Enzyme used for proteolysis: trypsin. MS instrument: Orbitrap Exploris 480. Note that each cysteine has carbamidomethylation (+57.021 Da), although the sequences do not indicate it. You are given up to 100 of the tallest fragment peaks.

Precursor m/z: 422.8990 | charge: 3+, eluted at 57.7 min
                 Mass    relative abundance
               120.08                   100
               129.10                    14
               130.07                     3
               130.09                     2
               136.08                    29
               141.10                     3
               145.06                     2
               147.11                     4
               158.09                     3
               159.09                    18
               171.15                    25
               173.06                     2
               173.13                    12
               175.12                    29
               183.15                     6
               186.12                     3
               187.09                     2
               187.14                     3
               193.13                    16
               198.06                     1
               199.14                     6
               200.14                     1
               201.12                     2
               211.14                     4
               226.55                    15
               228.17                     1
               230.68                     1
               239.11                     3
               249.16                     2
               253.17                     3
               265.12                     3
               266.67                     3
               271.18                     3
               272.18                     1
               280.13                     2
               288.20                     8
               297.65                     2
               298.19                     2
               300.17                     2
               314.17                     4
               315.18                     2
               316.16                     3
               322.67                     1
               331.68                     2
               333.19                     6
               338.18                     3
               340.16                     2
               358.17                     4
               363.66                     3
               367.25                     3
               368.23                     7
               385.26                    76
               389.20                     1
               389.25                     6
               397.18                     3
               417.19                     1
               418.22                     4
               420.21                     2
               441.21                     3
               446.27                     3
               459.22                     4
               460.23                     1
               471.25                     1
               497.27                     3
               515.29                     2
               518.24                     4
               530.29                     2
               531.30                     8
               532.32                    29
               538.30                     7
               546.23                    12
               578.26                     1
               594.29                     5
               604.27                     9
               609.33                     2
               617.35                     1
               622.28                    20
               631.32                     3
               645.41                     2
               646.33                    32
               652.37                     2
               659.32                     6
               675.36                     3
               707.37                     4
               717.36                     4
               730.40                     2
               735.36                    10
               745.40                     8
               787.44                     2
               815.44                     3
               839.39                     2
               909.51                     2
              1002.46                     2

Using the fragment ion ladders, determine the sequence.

The precursor, m/z 422.8990 with charge state 3+, has neutral mass 1265.675 Da.

y ladder from the C-terminus, baseline water + proton = 19.018:
y1 175.12: +156.10 = R
y2 288.20: +113.08 = L/I
y3 385.26: +97.06 = P
y4 532.32: +147.06 = F
y5 645.41: +113.09 = L/I
y7 909.51: +264.10 = possibly T + Y (order not shown)
Gap between the last y ion and the whole peptide (MH+): 357.17 = a gap, not read here

We read the b series from the N-terminus, starting from a proton (1.007):
b2 173.06: +172.05 = possibly D + G (order not shown)
b4 358.17: +185.11 = possibly G + K (order not shown)
b5 459.22: +101.05 = T
b6 622.28: +163.06 = Y
b7 735.36: +113.08 = L/I

Putting the steps together: [gap 172.05][gap 185.11]TYLFPLR. This is not a full sequence. L is written for L/I.

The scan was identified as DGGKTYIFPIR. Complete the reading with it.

172.05: DG, 172.048 by calculation
185.11: GK, 185.116 by calculation
Its calculated mass is 1265.677 Da, and the precursor gives 1265.675.

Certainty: confident, 99%
Fragment matches: imm(F) 120.08; imm(Y) 136.08; a2 145.06; y1-NH3 158.09; b2 173.06; y1 175.12; int. PI-CO 183.15; int. GK 186.12; y3^2 193.13; int. PI 211.14; int. TY 265.12; y4^2 266.67; y2-NH3 271.18; y2 288.20; b4-H2O 340.16; b4 358.17; y3-H2O 367.25; y3-NH3 368.23; y3 385.26; b5-H2O 441.21; b5 459.22; y4-NH3 515.29; y4 532.32; a6 594.29; b6-H2O 604.27; b6 622.28; y5 645.41; a7 707.37; b7-H2O 717.36; b7 735.36; y7 909.51
Another precursor seems to contribute: VVDLWGR (2+, m/z 422.74): b2 199.14; b3 314.17; y3 418.22; y4 531.30; y5 646.33; y6 745.40